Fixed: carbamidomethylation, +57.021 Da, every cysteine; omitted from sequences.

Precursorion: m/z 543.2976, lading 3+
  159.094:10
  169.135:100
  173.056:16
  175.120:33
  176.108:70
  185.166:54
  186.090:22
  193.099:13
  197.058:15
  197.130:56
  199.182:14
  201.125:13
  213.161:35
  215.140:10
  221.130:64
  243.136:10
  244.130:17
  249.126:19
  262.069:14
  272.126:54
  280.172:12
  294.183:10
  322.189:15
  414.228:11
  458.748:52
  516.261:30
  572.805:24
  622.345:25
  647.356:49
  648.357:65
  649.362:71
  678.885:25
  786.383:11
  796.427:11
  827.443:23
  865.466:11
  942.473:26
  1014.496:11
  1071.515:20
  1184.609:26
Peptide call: DGVLVIN(deam)IEDDRIR
Match confidence: 99%
Formula: C69H118N20O25
Calculated mass: 1626.8577 Da
Precursor error: +8.1 ppm
Share of listed intensity explained: 27%
Bond coverage: 8 of 13
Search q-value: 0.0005
Stretches of unproven order: D1-G2, I8-D10, D11-I13
Fragment ions:
175.120	y1
280.172	y4^2
458.748	y7^2
516.261	y8^2
572.805	y9^2
622.345	y10^2
678.885	y11^2
173.056	b2
272.126	b3
786.383	y6-NH3
1014.496	y8-NH3
244.130	a3

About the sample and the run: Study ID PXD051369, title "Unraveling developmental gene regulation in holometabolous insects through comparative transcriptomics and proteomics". The material is from Bombyx mori. Sample conditions: material: whole animal; time: egg, freshly laid (white); stage: egg. The proteins had been digested by trypsin. These are HCD spectra acquired on Orbitrap Exploris 480.